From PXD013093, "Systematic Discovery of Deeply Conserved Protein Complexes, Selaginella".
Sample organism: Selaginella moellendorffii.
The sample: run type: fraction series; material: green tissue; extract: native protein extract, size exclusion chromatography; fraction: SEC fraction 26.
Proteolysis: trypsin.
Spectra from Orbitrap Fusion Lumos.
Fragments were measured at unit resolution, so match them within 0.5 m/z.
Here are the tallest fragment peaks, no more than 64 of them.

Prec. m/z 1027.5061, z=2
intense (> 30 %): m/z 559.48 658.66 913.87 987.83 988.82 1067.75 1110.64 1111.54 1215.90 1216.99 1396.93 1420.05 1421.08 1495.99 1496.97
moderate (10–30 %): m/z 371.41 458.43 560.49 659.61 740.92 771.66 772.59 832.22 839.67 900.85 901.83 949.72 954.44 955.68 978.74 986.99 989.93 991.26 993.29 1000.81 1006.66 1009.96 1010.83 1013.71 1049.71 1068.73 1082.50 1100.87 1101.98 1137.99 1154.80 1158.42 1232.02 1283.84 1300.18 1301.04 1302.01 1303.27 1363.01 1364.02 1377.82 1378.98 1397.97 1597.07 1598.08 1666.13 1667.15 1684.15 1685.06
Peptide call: DLYDQGFDISELVTSPVR
Probability: 99%
Monoisotopic mass: 2053.0004 Da
Intensity explained: 67%
Bonds covered: 13 of 17
Order not shown by the fragments: D1-L2, D4-Q5, P16-R18
Assignments: 371.41 (y(3)+ +PVR) | 458.43 (y(4)+ +S) | 559.48 (y(5)+ +T) | 658.66 (y(6)+ +V) | 771.66 (y(7)+ +L) | 900.85 (y(8)+ +E) | 987.83 (y(9)+ +S) | 1100.87 (y(10)+ +I) | 1215.90 (y(11)+ +D) | 1363.01 (y(12)+ +F) | 1420.05 (y(13)+ +G) | 832.22 (y(15)++ +DQ) | 913.87 (y(16)++ +Y) | 839.67 (b(7)+) | 1067.75 (b(9)+ +DI) | 1154.80 (b(10)+ +S) | 1283.84 (b(11)+ +E) | 1396.93 (b(12)+ +L) | 1495.99 (b(13)+ +V) | 1597.07 (b(14)+ +T) | 1684.15 (b(15)+ +S) | 1049.71 (b(9)-H2O+) | 560.49 (y(5)+ 13C) | 659.61 (y(6)+ 13C) | 772.59 (y(7)+ 13C) | 901.83 (y(8)+ 13C) | 988.82 (y(9)+ 13C) | 1068.73 (b(9)+ 13C) | 1101.98 (y(10)+ 13C) | 1216.99 (y(11)+ 13C) | 1364.02 (y(12)+ 13C) | 1397.97 (b(12)+ 13C) | 1421.08 (y(13)+ 13C) | 1496.97 (b(13)+ 13C) | 1598.08 (b(14)+ 13C) | 1685.06 (b(15)+ 13C)